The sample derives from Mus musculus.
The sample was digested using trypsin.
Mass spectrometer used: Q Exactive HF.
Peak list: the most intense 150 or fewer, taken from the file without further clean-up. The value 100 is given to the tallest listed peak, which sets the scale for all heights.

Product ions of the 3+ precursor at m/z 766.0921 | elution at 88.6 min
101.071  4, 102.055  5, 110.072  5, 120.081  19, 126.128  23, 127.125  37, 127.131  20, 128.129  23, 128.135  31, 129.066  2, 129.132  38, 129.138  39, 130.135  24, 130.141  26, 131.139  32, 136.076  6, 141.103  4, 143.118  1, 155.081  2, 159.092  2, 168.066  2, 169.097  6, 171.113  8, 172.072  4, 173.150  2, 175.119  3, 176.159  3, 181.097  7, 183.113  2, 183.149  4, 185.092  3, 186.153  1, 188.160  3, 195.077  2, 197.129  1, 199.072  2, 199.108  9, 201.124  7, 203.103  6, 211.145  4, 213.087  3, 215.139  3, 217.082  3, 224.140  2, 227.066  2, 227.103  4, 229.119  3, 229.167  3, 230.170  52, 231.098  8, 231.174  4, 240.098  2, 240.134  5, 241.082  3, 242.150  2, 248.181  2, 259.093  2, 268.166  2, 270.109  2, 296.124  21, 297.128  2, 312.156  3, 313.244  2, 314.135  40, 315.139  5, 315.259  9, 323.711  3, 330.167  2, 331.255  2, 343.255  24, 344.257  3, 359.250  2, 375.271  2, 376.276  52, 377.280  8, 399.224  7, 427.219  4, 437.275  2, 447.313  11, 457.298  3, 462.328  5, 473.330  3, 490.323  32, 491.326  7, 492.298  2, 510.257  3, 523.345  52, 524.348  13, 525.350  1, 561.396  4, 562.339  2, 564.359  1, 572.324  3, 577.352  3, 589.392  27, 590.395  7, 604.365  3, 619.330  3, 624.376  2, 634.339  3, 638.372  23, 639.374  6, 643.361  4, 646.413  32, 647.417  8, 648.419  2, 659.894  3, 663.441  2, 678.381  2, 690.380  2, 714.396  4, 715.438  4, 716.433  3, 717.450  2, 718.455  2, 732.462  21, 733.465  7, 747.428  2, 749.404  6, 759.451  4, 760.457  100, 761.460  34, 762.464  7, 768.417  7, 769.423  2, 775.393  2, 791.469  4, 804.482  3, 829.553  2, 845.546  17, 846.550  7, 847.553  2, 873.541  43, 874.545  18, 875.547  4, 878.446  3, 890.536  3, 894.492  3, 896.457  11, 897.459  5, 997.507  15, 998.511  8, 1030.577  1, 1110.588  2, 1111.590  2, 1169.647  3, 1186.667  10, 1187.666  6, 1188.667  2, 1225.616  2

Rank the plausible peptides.
[+229.1629]-LFVGNLPTDITEEDFK[+229.1629]
Posterior probability: 0.99

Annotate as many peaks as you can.
* 376.276 = y1
* 523.345 = y2
* 638.372 = y3
* 896.457 = y5
* 997.507 = y6
* 1110.588 = y7
* 1225.616 = y8
* 343.255 = b1
* 490.323 = b2
* 589.392 = b3
* 646.413 = b4
* 760.457 = b5
* 873.541 = b6
* 1186.667 = b9
* 359.250 = y1-NH3
* 749.404 = y4-H2O
* 878.446 = y5-H2O
* 1169.647 = b9-NH3
* 315.259 = a1
* 462.328 = a2
* 561.396 = a3
* 732.462 = a5
* 845.546 = a6
* 171.113 = internal-PT-CO
* 172.072 = internal-GN
* 181.097 = internal-PT-H2O
* 183.149 = internal-LP-CO
* 197.129 = internal-IT-H2O
* 199.072 = internal-TD-H2O
* 199.108 = internal-PT
* 201.124 = internal-DI-CO
* 203.103 = internal-TE-CO
* 211.145 = internal-LP
* 213.087 = internal-TE-H2O
* 215.139 = internal-IT
* 217.082 = internal-TD
* 229.119 = internal-DI
* 231.098 = internal-TE
* 241.082 = internal-EE-H2O
* 259.093 = internal-EE
* 296.124 = internal-PTD-H2O
* 312.156 = internal-TDI-H2O
* 314.135 = internal-PTD
* 330.167 = internal-TDI
* 427.219 = internal-LPTD
* 102.055 = E immonium
* 120.081 = F immonium
* 230.170 = cleaved tag
* 126.128 = tag reporter
* 127.125 = tag reporter
* 127.131 = tag reporter
* 128.129 = tag reporter
* 128.135 = tag reporter
* 129.132 = tag reporter
* 129.138 = tag reporter
* 130.135 = tag reporter
* 130.141 = tag reporter
* 131.139 = tag reporter
* 231.174 = cleaved tag iso1
* 297.128 = internal-PTD-H2O iso1
* 315.139 = internal-PTD iso1
* 344.257 = b1 iso1
* 377.280 = y1 iso1
* 491.326 = b2 iso1
* 524.348 = y2 iso1
* 525.350 = y2 iso2
* 590.395 = b3 iso1
* 639.374 = y3 iso1
* 647.417 = b4 iso1
* 648.419 = b4 iso2
* 733.465 = a5 iso1
* 761.460 = b5 iso1
* 762.464 = b5 iso2
* 846.550 = a6 iso1
* 847.553 = a6 iso2
* 874.545 = b6 iso1
* 875.547 = b6 iso2
* 897.459 = y5 iso1
* 998.511 = y6 iso1
* 1111.590 = y7 iso1
* 1187.666 = b9 iso1
* 1188.667 = b9 iso2
Probably co-isolated: [+229.1629]-LNFLSPELPAVAEFSTNETMGHSADR (4+), giving y1 175.119, b2 457.298, b3 604.365, b4 717.450, b5 804.482, b7 1030.577